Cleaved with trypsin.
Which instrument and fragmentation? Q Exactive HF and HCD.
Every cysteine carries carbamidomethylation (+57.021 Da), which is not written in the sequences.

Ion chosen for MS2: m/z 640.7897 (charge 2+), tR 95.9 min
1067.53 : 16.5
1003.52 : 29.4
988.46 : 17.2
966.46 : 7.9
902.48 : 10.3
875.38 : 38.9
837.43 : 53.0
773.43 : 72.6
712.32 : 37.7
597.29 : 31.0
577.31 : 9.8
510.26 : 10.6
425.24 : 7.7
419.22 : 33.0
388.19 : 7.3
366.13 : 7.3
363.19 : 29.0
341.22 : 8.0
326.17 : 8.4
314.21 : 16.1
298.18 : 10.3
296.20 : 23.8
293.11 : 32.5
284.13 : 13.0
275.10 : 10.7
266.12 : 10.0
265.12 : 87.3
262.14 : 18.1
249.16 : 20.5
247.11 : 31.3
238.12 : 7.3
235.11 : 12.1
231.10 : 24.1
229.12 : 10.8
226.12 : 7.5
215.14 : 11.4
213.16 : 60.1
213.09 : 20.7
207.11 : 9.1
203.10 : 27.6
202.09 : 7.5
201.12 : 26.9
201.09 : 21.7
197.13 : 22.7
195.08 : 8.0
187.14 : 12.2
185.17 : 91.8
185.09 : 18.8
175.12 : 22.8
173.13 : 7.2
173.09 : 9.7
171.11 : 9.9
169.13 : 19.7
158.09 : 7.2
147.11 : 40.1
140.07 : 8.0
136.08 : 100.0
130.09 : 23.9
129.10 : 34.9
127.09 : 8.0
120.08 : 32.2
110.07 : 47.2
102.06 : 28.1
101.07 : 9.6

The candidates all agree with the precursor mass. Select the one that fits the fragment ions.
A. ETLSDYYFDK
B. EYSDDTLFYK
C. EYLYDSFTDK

Option C: EYLYDSFTDK. Matches among the b and y ions: 3 for A, 3 for B and 9 for C.

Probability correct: 99%
Fragment assignments: 136.08 imm Y; 265.12 a2; 147.11 y1; 875.38 y7; 712.32 y6; 129.10 y1-H2O; 293.11 b2; 120.08 imm F; 597.29 y5; 363.19 y3; 102.06 a1; 130.09 y1-NH3; 262.14 y2; 988.46 y8; 275.10 b2-H2O; 510.26 y4; 366.13 int. YDS; 388.19 b3-H2O